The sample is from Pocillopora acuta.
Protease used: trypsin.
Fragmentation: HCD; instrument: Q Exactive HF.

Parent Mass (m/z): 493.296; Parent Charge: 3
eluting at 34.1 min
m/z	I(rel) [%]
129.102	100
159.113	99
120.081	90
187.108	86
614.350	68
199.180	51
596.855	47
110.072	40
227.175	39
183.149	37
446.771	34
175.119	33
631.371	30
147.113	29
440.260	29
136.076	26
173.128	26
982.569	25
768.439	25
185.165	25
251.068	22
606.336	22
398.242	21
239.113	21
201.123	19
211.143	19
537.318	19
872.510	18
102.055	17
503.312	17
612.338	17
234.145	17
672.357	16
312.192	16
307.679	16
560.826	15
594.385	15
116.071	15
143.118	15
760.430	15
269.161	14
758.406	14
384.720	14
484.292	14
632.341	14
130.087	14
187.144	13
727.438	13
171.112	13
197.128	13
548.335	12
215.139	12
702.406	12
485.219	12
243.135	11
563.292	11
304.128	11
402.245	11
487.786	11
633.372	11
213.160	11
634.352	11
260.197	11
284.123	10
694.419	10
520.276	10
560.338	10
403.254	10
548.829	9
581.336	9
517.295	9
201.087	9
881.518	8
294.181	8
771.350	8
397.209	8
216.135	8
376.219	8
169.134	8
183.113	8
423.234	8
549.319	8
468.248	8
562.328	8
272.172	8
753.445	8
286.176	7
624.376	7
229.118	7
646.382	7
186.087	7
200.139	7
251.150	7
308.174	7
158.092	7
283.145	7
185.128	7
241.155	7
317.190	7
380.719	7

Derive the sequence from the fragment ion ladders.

Precursor m/z = 493.296, charge = 3+, neutral mass = 1476.866 Da.

From a start of water plus a proton (19.018), the y ions read from the C-terminal end:
y1 147.113: +128.095 = K
y2 234.145: +87.032 = S
y4 376.219: +142.074 = tentatively A + A
y6 560.338: +184.119 = a gap consistent with A + L/I
y7 631.371: +71.033 = A
y8 768.439: +137.068 = H
y9 881.518: +113.079 = L/I
y10 982.569: +101.051 = T
Gap from the last y ion to MH+: 495.30 = a gap, not read here

b fragments, read from the N-terminus, starting with one proton (1.007):
b2 187.108: +186.101 = a gap consistent with S + V
b3 286.176: +99.068 = V

From b 286.176, y 982.569 and the neutral mass: 210.14 = a gap consistent with L/I + P

That gives [gap 186.101]V[gap 210.14]TLHA[gap 184.119][gap 142.074]SK; these steps do not settle the rest. Leu and Ile weigh the same, so both are written L.

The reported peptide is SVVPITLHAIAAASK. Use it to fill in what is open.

SV accounts for the 186.101 gap (calc. 186.100).
PI accounts for the 210.14 gap (calc. 210.137).
IA accounts for the 184.119 gap (calc. 184.121).
AA accounts for the 142.074 gap (calc. 142.074).
Its calculated mass is 1476.866 Da, and the precursor gives 1476.866.

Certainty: 0.99
Peak assignments:
147.11 y_1
234.15 y_2
376.22 y_4
560.34 y_6
631.37 y_7
768.44 y_8
384.72 y_8++
881.52 y_9
982.57 y_10
548.34 y_11++
596.86 y_12++
398.24 y_12+++
646.38 y_13++
187.11 b_2
286.18 b_3
129.10 y_1-H2O
130.09 y_1-NH3
216.14 y_2-H2O
614.35 y_7-NH3
307.68 y_7-NH3++
159.11 a_2
294.18 PIT-H2O internal
312.19 PIT internal
423.23 TLHA internal
633.37 PITLHA internal
110.07 imm. H